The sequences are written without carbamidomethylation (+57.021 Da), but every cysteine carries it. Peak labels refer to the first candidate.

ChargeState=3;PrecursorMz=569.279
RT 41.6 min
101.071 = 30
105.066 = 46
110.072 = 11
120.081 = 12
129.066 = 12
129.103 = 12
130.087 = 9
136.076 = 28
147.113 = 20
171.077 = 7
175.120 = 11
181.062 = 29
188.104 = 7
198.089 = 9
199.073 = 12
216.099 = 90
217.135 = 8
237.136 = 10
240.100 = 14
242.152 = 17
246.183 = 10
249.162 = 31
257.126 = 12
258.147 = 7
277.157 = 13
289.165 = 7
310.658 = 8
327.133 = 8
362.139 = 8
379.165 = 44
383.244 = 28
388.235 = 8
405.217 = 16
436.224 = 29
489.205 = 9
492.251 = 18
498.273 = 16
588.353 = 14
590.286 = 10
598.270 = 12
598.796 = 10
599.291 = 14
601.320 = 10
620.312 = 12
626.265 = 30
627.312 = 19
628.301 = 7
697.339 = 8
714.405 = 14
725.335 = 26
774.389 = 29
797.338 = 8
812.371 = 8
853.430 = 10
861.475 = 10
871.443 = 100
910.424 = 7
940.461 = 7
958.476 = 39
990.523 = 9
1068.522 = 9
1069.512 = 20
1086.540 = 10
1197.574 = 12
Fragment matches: y1 +K at 147.113; y2 +V at 246.183; y3 +H at 383.244; y4 +D at 498.273; y5 +E at 627.312; y6 +F at 774.389; y7 +P at 871.443; y7++ at 436.224; y8 +S at 958.476; y9 +Q at 1086.540; b2 +SQ at 216.099; b3 +Y at 379.165; b4 +L at 492.251; b5 +Q at 620.312; y1-H2O at 129.103; y1-NH3 at 130.087; y7-H2O at 853.430; y8-H2O at 940.461; y9-H2O at 1068.522; y9-NH3 at 1069.512; y10-NH3 at 1197.574; y10-H2O++ at 598.796; y10-NH3++ at 599.291; b2-H2O at 198.089; b2-NH3 at 199.073; b3-NH3 at 362.139; a2 at 188.104; internal HV at 237.136; internal LQ at 242.152; internal YL-CO at 249.162; internal QQ at 257.126; internal YL at 277.157; internal QYL at 405.217; internal PFED at 489.205; internal PFEDH at 626.265; internal PFEDHV at 725.335; immonium Q at 101.071; immonium H at 110.072; immonium F at 120.081; immonium Y at 136.076
Best match: SQYLQQSPFEDHVK
ID confidence: 0.99
Modifications: none; Chemical formula: C76H112N20O25; Theoretical neutral mass: 1704.8107 Da; Cleavages seen: 12 of 13; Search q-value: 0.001; From protein: Albumin (ALB, A0A6J2DJK1); Position in protein: 52-65; Neutral mass: 1704.815 Da; Specificity: one end was not made by the enzyme

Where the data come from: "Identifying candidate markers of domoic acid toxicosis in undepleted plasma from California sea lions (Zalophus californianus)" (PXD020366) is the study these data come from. Sample from Zalophus californianus. Sample details: material: plasma, undepleted. The peptides come from proteins digested with trypsin. The instrument used was Orbitrap Fusion Lumos.